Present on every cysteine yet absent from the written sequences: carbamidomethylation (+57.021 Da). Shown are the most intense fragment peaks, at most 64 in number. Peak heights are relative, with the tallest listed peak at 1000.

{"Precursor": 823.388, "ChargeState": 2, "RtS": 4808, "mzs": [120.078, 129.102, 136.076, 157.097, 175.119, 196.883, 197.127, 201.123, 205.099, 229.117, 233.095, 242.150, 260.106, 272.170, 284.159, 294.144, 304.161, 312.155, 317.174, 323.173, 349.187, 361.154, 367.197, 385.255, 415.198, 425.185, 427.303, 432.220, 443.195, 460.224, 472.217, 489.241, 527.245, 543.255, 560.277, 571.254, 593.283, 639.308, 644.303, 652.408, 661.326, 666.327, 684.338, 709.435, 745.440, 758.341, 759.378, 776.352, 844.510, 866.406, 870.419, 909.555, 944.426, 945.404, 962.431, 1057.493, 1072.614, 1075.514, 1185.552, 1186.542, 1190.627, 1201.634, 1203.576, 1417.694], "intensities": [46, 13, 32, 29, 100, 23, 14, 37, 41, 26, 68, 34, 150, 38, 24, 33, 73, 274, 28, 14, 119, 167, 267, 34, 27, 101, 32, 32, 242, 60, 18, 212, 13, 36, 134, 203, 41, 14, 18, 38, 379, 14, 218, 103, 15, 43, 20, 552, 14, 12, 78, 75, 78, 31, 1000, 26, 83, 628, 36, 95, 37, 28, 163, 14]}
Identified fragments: y1 175.119, internal VT 201.123, internal TM-CO 205.099, internal TM 233.095, internal QL 242.150, internal MQ 260.106, a3 284.159, b3-H2O 294.144, y2 304.161, b3 312.155, internal TMQ 361.154, y3-NH3 415.198, b4-H2O 425.185, y3 432.220, b4 443.195, internal VTMQ 460.224, y4-NH3 472.217, y4 489.241, y5-NH3 543.255, y5 560.277, b5 571.254, y10-H2O 2+ 593.283, y6-NH3 644.303, y6 661.326, b6-H2O 666.327, b6 684.338, y7-H2O 758.341, y7 776.352, b7 870.419, y8-H2O 944.426, y8-NH3 945.404, y8 962.431, y9 1075.514, y10-NH3 1186.542, y10 1203.576
Assignment: (-17.03)-QVTMQLWDTAGQER
Est. probability: 0.99
Other contenders: n/a
Modifications: cyclisation to pyroglutamate on the N-terminus; Molecular formula: C70H108N20O24S; Bonds covered: 11 of 13; Measured neutral mass: 1644.761 Da; Residues the ladder does not order: Q1-T3

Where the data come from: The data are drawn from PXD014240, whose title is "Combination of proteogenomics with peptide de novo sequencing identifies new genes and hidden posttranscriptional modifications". organism=Sordaria macrospora. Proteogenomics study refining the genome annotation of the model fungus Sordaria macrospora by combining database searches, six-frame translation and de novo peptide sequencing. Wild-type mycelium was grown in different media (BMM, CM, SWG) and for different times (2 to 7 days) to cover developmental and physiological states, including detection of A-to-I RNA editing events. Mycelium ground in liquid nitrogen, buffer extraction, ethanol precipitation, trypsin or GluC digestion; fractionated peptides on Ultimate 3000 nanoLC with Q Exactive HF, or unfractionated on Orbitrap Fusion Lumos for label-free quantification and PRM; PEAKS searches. Recorded for this sample: strain: R19027 (wild type); genotype: wild type; genome: PRJNA391581; material: mycelium; time: 7 days; medium: BMM liquid medium; method: trypsin digestion, pH 8. The peptides result from digestion with trypsin.